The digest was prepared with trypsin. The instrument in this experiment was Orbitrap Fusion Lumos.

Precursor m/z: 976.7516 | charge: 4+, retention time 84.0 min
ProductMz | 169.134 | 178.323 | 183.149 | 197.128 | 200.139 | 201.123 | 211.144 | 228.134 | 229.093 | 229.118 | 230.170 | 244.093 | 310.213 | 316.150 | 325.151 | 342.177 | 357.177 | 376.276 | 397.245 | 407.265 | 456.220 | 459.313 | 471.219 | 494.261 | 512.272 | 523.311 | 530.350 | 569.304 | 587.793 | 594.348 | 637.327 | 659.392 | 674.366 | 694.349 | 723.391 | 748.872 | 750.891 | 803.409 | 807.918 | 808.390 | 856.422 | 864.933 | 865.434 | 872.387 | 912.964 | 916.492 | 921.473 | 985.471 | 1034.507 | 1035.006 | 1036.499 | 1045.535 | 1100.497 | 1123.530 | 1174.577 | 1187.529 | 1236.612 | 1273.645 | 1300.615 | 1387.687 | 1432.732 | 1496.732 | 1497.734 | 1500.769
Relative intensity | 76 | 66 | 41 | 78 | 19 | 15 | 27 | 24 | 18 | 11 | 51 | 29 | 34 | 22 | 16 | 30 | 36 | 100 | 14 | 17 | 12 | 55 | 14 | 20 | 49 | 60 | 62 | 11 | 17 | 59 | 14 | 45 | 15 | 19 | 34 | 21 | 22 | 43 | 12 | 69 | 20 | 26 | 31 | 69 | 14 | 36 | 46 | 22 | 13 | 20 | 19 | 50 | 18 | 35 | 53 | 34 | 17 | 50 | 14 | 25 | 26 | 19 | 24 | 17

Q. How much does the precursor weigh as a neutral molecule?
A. Neutral mass: 3902.977 Da; formula: (m/z − 1.00728) × 4.

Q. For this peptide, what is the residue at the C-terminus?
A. The residue is lysine (K).

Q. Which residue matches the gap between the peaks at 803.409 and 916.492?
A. The match is leucine or isoleucine (L/I): gap 113.083, residue mass 113.084.

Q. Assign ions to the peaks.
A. 169.134 -> int(PV-CO), 183.149 -> int(IP-CO), 197.128 -> int(PV), 200.139 -> int(NL-CO), 201.123 -> int(LS), 211.144 -> int(IP), 228.134 -> int(NL), 229.093 -> int(NN), 229.118 -> int(EV), 230.170 -> tag ion, 244.093 -> int(QD), 310.213 -> int(IPV), 316.150 -> int(LSD), 342.177 -> int(NLN), 357.177 -> int(IQD), 376.276 -> y1, 397.245 -> int(PVLS), 407.265 -> int(PIPV), 456.220 -> int(NLNN), 459.313 -> y2-CH4SO, 471.219 -> int(NIQD), 512.272 -> int(PVLSD), 523.311 -> y2, 530.350 -> y3-CH4SO, 587.793 -> b8++, 594.348 -> y3, 637.327 -> b9++, 659.392 -> y4-CH4SO, 674.366 -> b4, 694.349 -> b10++, 723.391 -> y4, 748.872 -> y11++, 750.891 -> b11++, 803.409 -> b5, 807.918 -> b12++, 808.390 -> y5-CH4SO, 856.422 -> b13-NH3++, 864.933 -> b13++, 865.434 -> b13++ 13C, 872.387 -> y5, 912.964 -> b14-NH3++, 916.492 -> b6, 921.473 -> b14++, 985.471 -> y6, 1034.507 -> b16-NH3++, 1035.006 -> b16-NH3++ 13C, 1036.499 -> y7-CH4SO, 1045.535 -> b7, 1100.497 -> y7, 1123.530 -> y8-CH4SO, 1174.577 -> b8, 1187.529 -> y8, 1236.612 -> y9-CH4SO, 1273.645 -> b9, 1300.615 -> y9, 1387.687 -> b10, 1432.732 -> y11-CH4SO, 1496.732 -> y11, 1497.734 -> y11 13C, 1500.769 -> b11

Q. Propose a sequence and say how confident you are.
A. SNDK[+229.1629]ELEEVNLNNIQDIPIPVLSDLC[+45.9877]EAM[+15.9949]K[+229.1629] (0.99)